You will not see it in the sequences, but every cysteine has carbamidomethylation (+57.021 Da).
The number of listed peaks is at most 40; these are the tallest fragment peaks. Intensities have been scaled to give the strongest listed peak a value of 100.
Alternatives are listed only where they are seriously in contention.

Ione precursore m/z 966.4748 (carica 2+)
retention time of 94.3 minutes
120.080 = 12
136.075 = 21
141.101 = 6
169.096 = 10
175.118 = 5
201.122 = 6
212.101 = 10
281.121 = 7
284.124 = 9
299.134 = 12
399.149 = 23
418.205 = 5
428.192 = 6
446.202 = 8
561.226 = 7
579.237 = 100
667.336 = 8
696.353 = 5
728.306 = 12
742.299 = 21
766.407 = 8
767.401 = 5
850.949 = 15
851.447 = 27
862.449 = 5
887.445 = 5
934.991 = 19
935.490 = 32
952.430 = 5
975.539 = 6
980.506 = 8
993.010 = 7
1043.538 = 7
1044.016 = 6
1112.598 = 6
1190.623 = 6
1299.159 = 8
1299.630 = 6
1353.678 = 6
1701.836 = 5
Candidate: VAGGPLGDVVDPIYPGGSFD 90%
Elemental formula: C88H130N20O29 | Theoretical neutral mass: 1930.9313 Da | Matched intensity: 48% | Measured neutral mass: 1930.935 Da
Ions assigned: y_6 (579.237), y_7 (742.299), y_9 (952.430), b_8 (667.336), b_9 (766.407), b_11 (980.506), b_13 (1190.623), b_14 (1353.678), y_6-H2O (561.226), internal-GGP (212.101), internal-PGGS (299.134), internal-PGGSF (446.202), immonium F (120.080), immonium Y (136.075)

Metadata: Source organism: Marchantia polymorpha. Experimental condition: run type: fraction series; material: thallus with rhizoids; pooled conditions: Tak-1, Tak-2, Mpfer-1, Mpmri-1; extract: strong cation exchange fractionation; fraction: SCX fraction 6. The protease here was trypsin. Acquisition details: instrument Q Exactive Plus, fragmentation HCD.